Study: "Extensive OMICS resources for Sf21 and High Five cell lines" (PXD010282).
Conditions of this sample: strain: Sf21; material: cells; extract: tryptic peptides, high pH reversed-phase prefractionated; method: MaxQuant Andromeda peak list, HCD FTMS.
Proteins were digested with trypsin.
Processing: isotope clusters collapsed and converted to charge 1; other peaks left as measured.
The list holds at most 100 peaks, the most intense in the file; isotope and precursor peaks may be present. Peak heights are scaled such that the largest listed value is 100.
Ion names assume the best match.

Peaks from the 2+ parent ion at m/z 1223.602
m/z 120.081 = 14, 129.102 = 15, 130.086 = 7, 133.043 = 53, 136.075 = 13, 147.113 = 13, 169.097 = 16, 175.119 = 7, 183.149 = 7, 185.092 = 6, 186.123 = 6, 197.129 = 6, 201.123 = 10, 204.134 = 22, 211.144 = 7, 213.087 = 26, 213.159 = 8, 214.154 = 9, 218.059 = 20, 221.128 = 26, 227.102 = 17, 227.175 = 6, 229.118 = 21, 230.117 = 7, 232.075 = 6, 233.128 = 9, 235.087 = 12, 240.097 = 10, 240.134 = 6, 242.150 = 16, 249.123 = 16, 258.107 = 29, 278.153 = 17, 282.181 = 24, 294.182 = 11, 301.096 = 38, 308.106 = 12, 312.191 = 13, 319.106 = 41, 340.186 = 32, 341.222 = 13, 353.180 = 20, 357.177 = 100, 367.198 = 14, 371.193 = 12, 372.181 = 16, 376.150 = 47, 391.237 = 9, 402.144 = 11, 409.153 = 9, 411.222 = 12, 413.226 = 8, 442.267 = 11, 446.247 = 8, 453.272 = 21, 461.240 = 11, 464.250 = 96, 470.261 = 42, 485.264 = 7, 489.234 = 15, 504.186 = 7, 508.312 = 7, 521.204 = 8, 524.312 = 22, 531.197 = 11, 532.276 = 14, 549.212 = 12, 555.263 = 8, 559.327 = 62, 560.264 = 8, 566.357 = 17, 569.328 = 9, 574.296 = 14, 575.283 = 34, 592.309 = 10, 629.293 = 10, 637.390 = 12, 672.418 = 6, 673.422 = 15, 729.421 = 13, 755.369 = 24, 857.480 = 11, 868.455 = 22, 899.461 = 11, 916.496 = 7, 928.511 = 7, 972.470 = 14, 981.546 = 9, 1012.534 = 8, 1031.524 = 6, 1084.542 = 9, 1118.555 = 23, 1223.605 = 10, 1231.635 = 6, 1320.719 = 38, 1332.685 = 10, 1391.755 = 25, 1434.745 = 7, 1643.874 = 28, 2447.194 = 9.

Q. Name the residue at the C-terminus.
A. It is lysine (K).

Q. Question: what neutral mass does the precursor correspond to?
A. First m/z − 1.00728, then × 2: 2445.189 Da.

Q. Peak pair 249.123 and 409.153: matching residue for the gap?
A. Taking the difference yields 160.030, in agreement with cysteine (C) with carbamidomethylation, residue mass 160.031.

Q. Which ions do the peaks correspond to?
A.
* 147.113 = y1 +K
* 204.134 = y2 +G
* 367.198 = y3 +Y
* 464.250 = y4 +P
* 592.309 = y5 +Q
* 755.369 = y6 +Y
* 868.455 = y7 +L
* 981.546 = y8 +I
* 1320.719 = y11 +PEI
* 1391.755 = y12 +A
* 249.123 = b2 +TF
* 409.153 = b3 +C[Carbamidomethyl]
* 129.102 = y1-18
* 130.086 = y1-17
* 186.123 = y2-18
* 575.283 = y5-17
* 549.212 = b5-18
* 221.128 = a2
* 1223.605 = p^2
* 282.181 = int. IAP
* 301.096 = int. C[Carbamidomethyl]GT-18
* 319.106 = int. C[Carbamidomethyl]GT
* 340.186 = int. PEI
* 376.150 = int. PDY
* 411.222 = int. IAPE
* 453.272 = int. PEII
* 489.234 = int. PDYI
* 566.357 = int. PEIIL
* 729.421 = int. PEIILY
* 120.081 = imm F
* 133.043 = imm C(cam)
* 136.075 = imm Y

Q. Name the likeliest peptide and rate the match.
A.
* TFC[Carbamidomethyl]GTPDYIAPEIILYQPYGK: 99%

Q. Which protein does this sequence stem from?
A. Protein kinase C (LOC118269477, A0A9R0D511, Spodoptera frugiperda), residues 498 to 518 (other genes whose proteins hold it: 2).

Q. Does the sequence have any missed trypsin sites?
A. The peptide contains none.

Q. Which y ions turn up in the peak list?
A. y1, y2, y3, y4, y5, y6, y7, y8, y11 and y12.

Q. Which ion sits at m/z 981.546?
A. The peak at m/z 981.546 is assigned to y8, which represents the last 8 residues (ILYQPYGK), charge 1+.